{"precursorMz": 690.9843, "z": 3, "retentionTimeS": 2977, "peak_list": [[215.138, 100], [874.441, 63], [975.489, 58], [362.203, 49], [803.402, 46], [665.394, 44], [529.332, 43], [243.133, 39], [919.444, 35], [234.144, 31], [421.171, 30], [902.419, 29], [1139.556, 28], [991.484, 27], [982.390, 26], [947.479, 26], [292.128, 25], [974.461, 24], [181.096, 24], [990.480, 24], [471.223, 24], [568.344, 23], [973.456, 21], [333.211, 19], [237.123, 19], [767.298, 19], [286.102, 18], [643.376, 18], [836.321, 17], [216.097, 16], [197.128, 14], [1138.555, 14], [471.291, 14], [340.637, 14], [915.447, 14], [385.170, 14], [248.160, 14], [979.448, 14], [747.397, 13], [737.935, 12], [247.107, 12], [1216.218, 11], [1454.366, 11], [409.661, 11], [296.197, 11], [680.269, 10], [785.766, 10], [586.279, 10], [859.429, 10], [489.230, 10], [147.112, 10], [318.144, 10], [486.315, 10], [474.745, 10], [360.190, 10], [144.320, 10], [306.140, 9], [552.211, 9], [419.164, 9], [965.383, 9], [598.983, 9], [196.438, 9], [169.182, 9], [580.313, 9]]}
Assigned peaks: 147.11 is y1 +K; 248.16 is y2 +T; 362.20 is y3 +N; 747.40 is y6 +DLR(+0.98); 919.44 is y8 +GD; 990.48 is y9 +A; 292.13 is b2 +YQ; 421.17 is b3 +E; 552.21 is b4 +M; 680.27 is b5 +Q; 767.30 is b6 +S; 982.39 is b9 +SAG; 902.42 is y8-NH3; 973.46 is y9-NH3; 836.32 is b7-H2O; 216.10 is internal SAG; 974.46 is y9-NH3 M+1; 991.48 is y9 M+1
Ranked matches:
1. YQEMQSSAGVAGDDLR(+0.98)NTK | 0.90
PTMs: citrullination on R16; Molecular formula: C84H135N25O34S; Monoisotopic mass: 2069.9324 Da; Bonds covered: 12 of 18; Residues the ladder does not order: Y1-Q2, S7-G9, G12-D13, D14-R16

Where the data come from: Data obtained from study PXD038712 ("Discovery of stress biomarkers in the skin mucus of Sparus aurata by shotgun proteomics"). The sample comes from Sparus aurata. Recorded for this sample: material: skin mucus; treatment: hypoxia. Digest: trypsin. The mass spectrometer used for acquisition was Q Exactive.